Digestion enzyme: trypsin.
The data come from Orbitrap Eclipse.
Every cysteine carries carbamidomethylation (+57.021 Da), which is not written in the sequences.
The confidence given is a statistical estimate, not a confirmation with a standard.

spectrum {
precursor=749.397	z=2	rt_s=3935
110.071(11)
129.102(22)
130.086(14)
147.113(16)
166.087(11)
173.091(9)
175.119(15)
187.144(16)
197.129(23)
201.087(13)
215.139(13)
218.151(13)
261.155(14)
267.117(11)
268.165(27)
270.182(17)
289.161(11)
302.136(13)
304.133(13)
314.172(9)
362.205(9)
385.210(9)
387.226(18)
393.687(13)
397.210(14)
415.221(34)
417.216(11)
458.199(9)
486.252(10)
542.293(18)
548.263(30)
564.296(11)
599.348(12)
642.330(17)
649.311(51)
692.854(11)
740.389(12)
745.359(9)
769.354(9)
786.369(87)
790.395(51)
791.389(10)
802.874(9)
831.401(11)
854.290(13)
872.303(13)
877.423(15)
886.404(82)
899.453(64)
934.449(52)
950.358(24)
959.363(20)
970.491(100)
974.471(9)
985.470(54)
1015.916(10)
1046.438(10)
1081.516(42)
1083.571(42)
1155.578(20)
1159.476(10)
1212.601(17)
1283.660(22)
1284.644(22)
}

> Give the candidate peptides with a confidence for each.
LTAEIALHTGMANR 99%

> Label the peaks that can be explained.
[(970.491, "y9"), (786.369, "y7"), (899.453, "y8"), (649.311, "y6"), (1083.571, "y10"), (415.221, "b4"), (548.263, "y5"), (268.165, "b3-H2O"), (197.129, "b2-H2O"), (1283.660, "y12"), (542.293, "y10 2+"), (387.226, "a4"), (642.330, "y12 2+"), (1212.601, "y11"), (187.144, "a2"), (175.119, "y1"), (397.210, "b4-H2O"), (215.139, "b2"), (393.687, "y7 2+"), (201.087, "int. AE"), (302.136, "int. TAE"), (599.348, "b6"), (740.389, "prec-H2O 2+"), (289.161, "y2"), (110.071, "Imm-H"), (692.854, "y13 2+"), (769.354, "y7-NH3"), (314.172, "int. AEI"), (385.210, "int. AEIA"), (173.091, "int. TA")]
Likely co-fragmented peptide: IGVM[+15.9949]FGSPETTTGGK [z=2] - y1 147.113, y3 261.155, b3 270.182, y4 362.205, b4 417.216, y6 564.296, y8 790.395, y9 877.423, y10 934.449, y11 1081.516